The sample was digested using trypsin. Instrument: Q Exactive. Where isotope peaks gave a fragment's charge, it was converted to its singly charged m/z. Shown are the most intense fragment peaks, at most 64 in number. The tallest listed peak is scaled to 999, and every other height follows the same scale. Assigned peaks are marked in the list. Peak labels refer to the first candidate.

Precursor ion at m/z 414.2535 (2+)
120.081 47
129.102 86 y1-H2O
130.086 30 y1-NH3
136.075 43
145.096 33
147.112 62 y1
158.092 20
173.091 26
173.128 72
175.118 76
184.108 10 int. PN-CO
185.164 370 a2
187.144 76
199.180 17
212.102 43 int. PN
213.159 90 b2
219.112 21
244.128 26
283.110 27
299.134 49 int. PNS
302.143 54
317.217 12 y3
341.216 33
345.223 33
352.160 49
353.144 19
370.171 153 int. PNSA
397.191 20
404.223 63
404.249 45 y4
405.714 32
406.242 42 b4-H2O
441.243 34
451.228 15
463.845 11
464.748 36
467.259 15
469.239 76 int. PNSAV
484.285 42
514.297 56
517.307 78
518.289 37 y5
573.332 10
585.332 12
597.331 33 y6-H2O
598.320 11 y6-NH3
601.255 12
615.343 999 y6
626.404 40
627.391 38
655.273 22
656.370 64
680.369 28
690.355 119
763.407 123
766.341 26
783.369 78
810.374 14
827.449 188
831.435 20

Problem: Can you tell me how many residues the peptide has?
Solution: The peptide is 8 residues long.

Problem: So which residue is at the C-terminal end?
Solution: Lysine (K).

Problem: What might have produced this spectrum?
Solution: IVPNSAVK (0.99)

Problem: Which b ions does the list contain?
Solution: b2.

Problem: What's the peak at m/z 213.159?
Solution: m/z 213.159 is due to b2, that is, the first 2 residues (IV), charge 1+.

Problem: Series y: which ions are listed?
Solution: y1, y3, y4, y5 and y6.

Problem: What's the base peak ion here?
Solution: m/z 615.343, ion y6, the last 6 residues (PNSAVK), charge 1+.